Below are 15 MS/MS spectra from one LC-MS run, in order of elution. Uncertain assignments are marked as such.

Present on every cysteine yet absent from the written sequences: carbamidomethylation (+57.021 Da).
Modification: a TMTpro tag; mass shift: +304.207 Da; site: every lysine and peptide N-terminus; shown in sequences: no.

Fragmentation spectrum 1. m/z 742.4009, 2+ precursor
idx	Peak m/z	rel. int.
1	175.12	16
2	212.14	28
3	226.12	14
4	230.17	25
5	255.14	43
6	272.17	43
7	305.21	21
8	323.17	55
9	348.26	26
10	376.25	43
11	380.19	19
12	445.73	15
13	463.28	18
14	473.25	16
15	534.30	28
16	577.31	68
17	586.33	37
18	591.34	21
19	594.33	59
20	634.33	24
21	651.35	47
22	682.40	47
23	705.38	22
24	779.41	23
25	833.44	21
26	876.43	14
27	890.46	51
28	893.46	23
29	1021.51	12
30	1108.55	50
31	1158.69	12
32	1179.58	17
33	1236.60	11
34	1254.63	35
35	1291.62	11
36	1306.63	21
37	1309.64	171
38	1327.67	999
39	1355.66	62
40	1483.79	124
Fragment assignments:
ion	m/z
y1 +R	175.12
y2 +P	272.17
y5 +PPQ	594.33
y6 +G	651.35
y7 +Q	779.41
y8 +N	893.46
y9 +Q	1021.51
y10 +S	1108.55
b1 +A	376.25
b2 +S	463.28
b3 +Q	591.34
b4 +N	705.38
b5 +Q	833.44
b6 +G	890.46
y2-NH3	255.14
y5-NH3	577.31
y6-NH3	634.33
y8-NH3	876.43
a1	348.26
precursor	1483.79
internal-PPQ	323.17
internal-QGPP	380.19
tag ion	305.21
Potential peptides:
1. ASQNQGPPQPR, 99%

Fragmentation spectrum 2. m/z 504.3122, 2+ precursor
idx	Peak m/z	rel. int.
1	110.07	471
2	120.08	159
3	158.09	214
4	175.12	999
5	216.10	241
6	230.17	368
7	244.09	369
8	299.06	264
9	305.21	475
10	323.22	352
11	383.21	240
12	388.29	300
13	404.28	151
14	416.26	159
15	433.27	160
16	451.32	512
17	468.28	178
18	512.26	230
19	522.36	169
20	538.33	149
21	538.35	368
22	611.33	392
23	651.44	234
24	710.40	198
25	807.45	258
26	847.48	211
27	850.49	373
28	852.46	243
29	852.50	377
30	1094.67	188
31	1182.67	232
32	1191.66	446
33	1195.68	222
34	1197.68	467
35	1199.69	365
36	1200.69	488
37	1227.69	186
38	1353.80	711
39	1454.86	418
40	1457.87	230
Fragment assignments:
ion	m/z
y1 +R	175.12
y1-NH3	158.09
tag ion	305.21
Potential peptides:
1. AALSSVR, 40%
2. AASVISR, 15%
3. other, 45%

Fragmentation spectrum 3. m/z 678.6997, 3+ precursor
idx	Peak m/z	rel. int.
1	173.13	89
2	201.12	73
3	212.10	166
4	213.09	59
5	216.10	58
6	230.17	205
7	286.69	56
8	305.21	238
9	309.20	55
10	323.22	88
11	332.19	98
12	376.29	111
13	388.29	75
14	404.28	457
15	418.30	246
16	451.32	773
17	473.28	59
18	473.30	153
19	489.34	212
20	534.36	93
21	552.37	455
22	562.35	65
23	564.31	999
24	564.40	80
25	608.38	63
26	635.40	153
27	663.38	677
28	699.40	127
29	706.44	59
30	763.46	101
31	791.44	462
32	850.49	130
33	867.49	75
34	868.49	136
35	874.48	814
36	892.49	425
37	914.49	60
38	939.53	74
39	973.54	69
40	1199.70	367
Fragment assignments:
ion	m/z
y1 +K	451.32
y2 +T	552.37
y3 +M[Oxidation]	699.40
y6 +SGA	914.49
b1 +V	404.28
b2 +C	564.31
b3 +V	663.38
b4 +Q	791.44
b5 +T	892.49
y2-H2O	534.36
y3-CH4SO	635.40
y4-CH4SO	706.44
y6-CH4SO	850.49
b5-H2O	874.48
b6-H2O	973.54
a1	376.29
internal-TV-CO	173.13
internal-TV	201.12
internal-SGA	216.10
tag ion	305.21
Potential peptides:
1. VCVQTVESGAM[Oxidation]TK, 99%

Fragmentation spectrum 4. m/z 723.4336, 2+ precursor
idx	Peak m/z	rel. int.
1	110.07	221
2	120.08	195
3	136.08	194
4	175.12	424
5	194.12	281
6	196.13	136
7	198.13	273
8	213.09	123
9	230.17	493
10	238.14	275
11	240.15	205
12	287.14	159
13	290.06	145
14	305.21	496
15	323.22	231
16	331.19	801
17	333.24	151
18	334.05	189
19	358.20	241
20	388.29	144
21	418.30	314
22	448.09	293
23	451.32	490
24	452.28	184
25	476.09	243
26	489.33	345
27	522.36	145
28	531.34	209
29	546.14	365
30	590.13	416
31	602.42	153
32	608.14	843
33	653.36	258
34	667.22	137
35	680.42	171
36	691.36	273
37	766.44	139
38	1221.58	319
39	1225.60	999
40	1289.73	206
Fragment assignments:
ion	m/z
y1 +K	451.32
y2 +A	522.36
y4 +SA	680.42
b1 +F	452.28
b3 +SN	653.36
b4 +I	766.44
immonium F	120.08
tag ion	305.21
Potential peptides:
1. FSNISAAK, 90%

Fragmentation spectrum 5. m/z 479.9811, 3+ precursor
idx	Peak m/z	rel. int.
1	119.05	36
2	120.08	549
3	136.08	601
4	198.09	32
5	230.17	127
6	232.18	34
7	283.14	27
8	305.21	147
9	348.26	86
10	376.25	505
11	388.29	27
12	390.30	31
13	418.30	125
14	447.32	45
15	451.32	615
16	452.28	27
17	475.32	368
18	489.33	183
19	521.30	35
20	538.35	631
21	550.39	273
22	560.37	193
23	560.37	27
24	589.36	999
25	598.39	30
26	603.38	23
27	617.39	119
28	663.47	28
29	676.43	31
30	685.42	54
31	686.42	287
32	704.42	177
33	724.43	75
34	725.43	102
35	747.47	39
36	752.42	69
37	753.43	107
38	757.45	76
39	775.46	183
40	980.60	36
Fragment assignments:
ion	m/z
y1 +K	451.32
y2 +V	550.39
y3 +I	663.47
b1 +L	418.30
b2 +A	489.33
b3 +A	560.37
b4 +G	617.39
b5 +S	704.42
b6 +A	775.46
b5-H2O	686.42
b6-H2O	757.45
a1	390.30
a5	676.43
a6	747.47
tag ion	305.21
Potential peptides:
1. LAAGSAIVK, 99%

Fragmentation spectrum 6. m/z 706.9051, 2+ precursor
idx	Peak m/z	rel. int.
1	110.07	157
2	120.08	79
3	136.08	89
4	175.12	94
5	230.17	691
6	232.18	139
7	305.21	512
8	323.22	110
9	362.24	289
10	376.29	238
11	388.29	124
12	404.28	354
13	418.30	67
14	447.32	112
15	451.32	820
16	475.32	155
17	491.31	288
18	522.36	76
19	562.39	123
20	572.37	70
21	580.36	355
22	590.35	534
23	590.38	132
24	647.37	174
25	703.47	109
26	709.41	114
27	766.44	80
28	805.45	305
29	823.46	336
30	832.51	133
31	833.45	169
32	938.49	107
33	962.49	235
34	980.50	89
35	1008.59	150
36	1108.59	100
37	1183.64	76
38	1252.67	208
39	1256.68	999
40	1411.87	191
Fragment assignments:
ion	m/z
y1 +K	451.32
y2 +E	580.36
y3 +W	766.44
y4 +G	823.46
y5 +D	938.49
b1 +G	362.24
b2 +L	475.32
b3 +D	590.35
b4 +G	647.37
b5 +W	833.45
b6 +E	962.49
y4-H2O	805.45
a2	447.32
tag ion	305.21
Potential peptides:
1. GLDGWEK, 99%
Looks chimeric with: VSVLEEK, charge 2, m/z 706.44; its peaks: b2 491.31, b3 590.38, b4 703.47, y3 709.41, b5 832.51, y6 1008.59

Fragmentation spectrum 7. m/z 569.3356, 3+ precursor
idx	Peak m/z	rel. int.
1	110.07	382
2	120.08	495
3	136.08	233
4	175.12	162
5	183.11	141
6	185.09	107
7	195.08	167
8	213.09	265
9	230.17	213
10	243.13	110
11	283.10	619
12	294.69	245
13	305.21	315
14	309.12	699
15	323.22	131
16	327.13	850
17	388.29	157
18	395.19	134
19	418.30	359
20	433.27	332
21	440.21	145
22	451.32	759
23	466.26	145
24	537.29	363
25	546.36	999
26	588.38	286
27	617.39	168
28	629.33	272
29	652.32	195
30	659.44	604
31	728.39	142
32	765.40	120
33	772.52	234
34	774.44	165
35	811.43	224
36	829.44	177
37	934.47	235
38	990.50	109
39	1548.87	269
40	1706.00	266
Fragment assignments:
ion	m/z
y1 +K	451.32
y2 +H	588.38
y2²⁺	294.69
y4 +GE	774.44
y5 +C	934.47
b1 +L	418.30
b2 +Q	546.36
b3 +L	659.44
b4 +L	772.52
precursor	1706.00
immonium H	110.07
tag ion	305.21
Potential peptides:
1. LQLLCGEHK, 99%

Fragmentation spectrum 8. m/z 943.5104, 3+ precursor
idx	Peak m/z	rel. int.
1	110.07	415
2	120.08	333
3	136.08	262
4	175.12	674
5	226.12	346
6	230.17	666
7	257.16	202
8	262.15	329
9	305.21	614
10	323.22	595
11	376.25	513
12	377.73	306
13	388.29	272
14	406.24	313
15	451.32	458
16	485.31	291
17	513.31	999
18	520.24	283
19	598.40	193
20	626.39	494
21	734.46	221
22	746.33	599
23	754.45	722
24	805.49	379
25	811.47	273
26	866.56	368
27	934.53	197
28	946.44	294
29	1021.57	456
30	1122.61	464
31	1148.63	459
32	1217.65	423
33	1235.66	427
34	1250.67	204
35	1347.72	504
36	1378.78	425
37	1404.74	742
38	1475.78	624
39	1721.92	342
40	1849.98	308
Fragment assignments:
ion	m/z
y1 +R	175.12
y6	734.46
y7 +A	805.49
y8 +E	934.53
y9 +S	1021.57
y10 +T	1122.61
y11 +Q	1250.67
y12 +P	1347.72
y13 +G	1404.74
y14 +A	1475.78
b1 +A	376.25
b2 +H	513.31
b2²⁺	257.16
b3 +L	626.39
b4 +Q	754.45
b4²⁺	377.73
b5 +G	811.47
b5²⁺	406.24
a2	485.31
a3	598.40
internal-PQ	226.12
immonium H	110.07
immonium F	120.08
tag ion	305.21
Potential peptides:
1. AHLQGPTGTSVAGPQTSEAFVITVR, 99%

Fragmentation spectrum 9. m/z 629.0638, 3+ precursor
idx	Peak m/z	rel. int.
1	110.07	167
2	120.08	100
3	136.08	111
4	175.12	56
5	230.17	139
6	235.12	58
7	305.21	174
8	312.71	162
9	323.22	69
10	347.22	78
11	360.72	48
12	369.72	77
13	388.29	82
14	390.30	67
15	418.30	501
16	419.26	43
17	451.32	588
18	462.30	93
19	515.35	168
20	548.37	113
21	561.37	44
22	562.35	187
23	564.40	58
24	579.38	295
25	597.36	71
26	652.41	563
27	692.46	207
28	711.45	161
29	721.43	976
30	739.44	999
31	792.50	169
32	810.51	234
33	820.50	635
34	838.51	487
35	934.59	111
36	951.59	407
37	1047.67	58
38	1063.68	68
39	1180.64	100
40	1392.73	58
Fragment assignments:
ion	m/z
y1 +K	451.32
y2 +Q	579.38
y3 +I	692.46
y5 +LE	934.59
y6 +L	1047.67
b1 +L	418.30
b2 +P	515.35
b3 +H	652.41
b4 +S	739.44
b5 +V	838.51
b6 +L	951.59
b8²⁺ +LE	597.36
y2-H2O	561.37
y2-NH3	562.35
b4-H2O	721.43
b5-H2O	820.50
a1	390.30
a4	711.45
a5	810.51
internal-PH	235.12
immonium H	110.07
tag ion	305.21
Potential peptides:
1. LPHSVLLEIQK, 99%

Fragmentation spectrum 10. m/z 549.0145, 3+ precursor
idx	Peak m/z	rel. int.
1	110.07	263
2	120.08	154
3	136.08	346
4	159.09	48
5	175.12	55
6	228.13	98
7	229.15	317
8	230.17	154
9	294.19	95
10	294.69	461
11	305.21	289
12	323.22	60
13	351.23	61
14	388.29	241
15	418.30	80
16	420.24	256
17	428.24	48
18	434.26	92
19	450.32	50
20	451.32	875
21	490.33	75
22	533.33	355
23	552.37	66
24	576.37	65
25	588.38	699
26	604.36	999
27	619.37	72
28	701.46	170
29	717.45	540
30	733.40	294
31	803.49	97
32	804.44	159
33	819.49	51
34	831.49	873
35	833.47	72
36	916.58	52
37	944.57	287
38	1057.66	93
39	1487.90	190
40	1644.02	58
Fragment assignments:
ion	m/z
y1 +K	451.32
y2 +H	588.38
y2²⁺	294.69
y3 +L	701.46
y3²⁺	351.23
b1 +D	420.24
b2 +L	533.33
b3 +A	604.36
b4 +L	717.45
b5 +N	831.49
b6 +L	944.57
b7 +L	1057.66
a3	576.37
a5	803.49
a6	916.58
internal-LN	228.13
immonium H	110.07
tag ion	305.21
Potential peptides:
1. DLALNLLHK, 99%

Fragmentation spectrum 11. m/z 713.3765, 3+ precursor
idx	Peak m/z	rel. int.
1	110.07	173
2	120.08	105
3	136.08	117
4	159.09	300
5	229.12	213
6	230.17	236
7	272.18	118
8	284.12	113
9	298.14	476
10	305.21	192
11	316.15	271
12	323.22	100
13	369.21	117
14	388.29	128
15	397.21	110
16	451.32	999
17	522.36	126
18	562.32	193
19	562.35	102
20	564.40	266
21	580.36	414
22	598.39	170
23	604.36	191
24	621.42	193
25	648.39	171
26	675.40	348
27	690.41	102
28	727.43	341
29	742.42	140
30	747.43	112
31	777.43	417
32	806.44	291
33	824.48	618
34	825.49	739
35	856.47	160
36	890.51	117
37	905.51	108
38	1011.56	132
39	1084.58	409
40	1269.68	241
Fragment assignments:
ion	m/z
y1 +K	451.32
y2 +F	598.39
b3 +TLE	648.39
b4 +E	777.43
b5 +L	890.51
immonium F	120.08
immonium Y	136.08
tag ion	305.21
Potential peptides:
1. TLEELQDEYDFK, 90%

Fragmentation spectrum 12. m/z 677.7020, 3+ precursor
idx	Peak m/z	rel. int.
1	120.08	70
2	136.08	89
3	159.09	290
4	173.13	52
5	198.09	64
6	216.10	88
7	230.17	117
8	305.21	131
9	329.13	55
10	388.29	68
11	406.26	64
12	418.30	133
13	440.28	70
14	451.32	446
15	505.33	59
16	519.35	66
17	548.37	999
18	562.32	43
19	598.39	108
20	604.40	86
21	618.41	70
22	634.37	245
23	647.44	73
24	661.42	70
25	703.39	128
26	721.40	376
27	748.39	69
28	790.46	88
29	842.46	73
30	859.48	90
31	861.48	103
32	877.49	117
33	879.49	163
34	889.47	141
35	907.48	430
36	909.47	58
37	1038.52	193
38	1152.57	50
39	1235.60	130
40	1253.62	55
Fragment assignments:
ion	m/z
y1 +K	451.32
y2 +P	548.37
y3 +V	647.44
b1 +T	406.26
b2 +I	519.35
b3 +D	634.37
b4 +S	721.40
b5 +W	907.48
b6 +M	1038.52
b7 +N	1152.57
b8 +T	1253.62
b4-H2O	703.39
b5-H2O	889.47
b8-H2O	1235.60
a5	879.49
internal-NT-H2O	198.09
internal-NT	216.10
immonium W	159.09
tag ion	305.21
Potential peptides:
1. TIDSWMNTMVPK, 99%
Looks chimeric with: LSVGESISLDEFK, charge 3, m/z 678.05; its peaks: b2 505.33, y2 598.39, b3 604.40, b4 661.42, b5 790.46, y4 842.46, b6 877.49

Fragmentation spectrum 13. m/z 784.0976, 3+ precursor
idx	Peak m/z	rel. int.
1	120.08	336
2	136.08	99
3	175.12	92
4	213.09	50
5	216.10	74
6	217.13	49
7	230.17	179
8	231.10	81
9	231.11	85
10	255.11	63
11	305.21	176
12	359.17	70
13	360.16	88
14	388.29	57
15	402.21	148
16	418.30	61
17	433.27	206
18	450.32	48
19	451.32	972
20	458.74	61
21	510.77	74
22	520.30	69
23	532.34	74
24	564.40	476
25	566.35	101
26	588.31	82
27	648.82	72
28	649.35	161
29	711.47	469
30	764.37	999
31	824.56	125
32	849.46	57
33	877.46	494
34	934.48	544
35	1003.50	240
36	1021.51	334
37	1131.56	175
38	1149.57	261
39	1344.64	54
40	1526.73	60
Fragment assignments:
ion	m/z
y1 +K	451.32
y2 +I	564.40
y3 +F	711.47
y4 +I	824.56
b1 +Q	433.27
b2 +S	520.30
b3 +E	649.35
b4 +D	764.37
b5 +L	877.46
b6 +G	934.48
b7 +S	1021.51
b8 +Q	1149.57
b11 +FTE	1526.73
b7-H2O	1003.50
b8-H2O	1131.56
a5	849.46
internal-TE-H2O	213.09
internal-SQ	216.10
internal-TE	231.10
immonium F	120.08
tag ion	305.21
Potential peptides:
1. QSEDLGSQFTEIFIK, 99%

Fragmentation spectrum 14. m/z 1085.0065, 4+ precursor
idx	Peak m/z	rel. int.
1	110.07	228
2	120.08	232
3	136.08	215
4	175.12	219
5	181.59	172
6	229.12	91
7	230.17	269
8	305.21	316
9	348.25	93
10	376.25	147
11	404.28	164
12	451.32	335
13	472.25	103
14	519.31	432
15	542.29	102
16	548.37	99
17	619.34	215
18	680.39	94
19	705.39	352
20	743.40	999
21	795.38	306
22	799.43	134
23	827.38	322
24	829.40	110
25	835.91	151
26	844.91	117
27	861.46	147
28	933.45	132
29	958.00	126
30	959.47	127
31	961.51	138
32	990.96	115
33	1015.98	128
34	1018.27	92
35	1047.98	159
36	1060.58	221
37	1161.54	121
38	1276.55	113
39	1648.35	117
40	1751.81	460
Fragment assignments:
ion	m/z
y1 +R	175.12
y7	743.40
y9 +TD	959.47
y11 +DS	1161.54
y12 +D	1276.55
y15²⁺ +SLL	795.38
b1 +A	376.25
b4 +YLM[Oxidation]	799.43
b6²⁺ +FH	542.29
b11²⁺	827.38
b13²⁺ +VL	933.45
b14²⁺ +D	990.96
b15²⁺ +N	1047.98
a1	348.25
internal-LD	229.12
immonium H	110.07
immonium F	120.08
immonium Y	136.08
tag ion	305.21
Potential peptides:
1. AYLM[Oxidation]FHPDNEDVLDNVDFYESLLDDSTDPASIEAR, 90%

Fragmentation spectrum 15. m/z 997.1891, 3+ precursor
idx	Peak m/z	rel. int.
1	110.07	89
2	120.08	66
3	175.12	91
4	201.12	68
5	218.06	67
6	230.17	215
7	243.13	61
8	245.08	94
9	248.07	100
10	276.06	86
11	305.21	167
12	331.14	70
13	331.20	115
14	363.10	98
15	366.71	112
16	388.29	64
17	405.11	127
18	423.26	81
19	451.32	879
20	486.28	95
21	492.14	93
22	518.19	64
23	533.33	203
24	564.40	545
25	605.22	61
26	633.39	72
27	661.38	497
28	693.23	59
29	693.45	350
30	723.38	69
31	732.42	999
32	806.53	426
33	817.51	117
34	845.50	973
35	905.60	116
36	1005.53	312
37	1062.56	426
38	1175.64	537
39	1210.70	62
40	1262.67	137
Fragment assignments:
ion	m/z
y1 +K	451.32
y2 +L	564.40
y3 +E	693.45
y4 +L	806.53
y5 +V	905.60
y8 +SSM	1210.70
b2 +DL	533.33
b3 +Q	661.38
b4 +A	732.42
b5 +I	845.50
b6 +C	1005.53
b7 +G	1062.56
b8 +L	1175.64
b9 +S	1262.67
a3	633.39
a5	817.51
internal-LS	201.12
internal-CG	218.06
internal-EL	243.13
internal-DE	245.08
internal-SC	248.07
internal-CD	276.06
internal-ICG	331.14
internal-SCD	363.10
internal-CDE	405.11
internal-SCDE	492.14
internal-CDEL	518.19
tag ion	305.21
Potential peptides:
1. DLQAICGLSCDELSSMVLELK, 99%

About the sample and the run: The sample comes from Mus musculus. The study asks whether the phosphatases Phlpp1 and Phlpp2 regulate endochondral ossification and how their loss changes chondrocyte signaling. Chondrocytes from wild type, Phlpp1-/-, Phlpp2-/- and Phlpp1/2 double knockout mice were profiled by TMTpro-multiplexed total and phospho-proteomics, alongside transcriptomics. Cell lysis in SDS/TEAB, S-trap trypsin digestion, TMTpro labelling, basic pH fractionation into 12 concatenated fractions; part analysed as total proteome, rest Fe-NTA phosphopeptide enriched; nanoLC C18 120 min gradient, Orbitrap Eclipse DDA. The sample: material: chondrocytes; extract: total protein (unenriched); fraction: 05. Proteolytic enzyme: trypsin.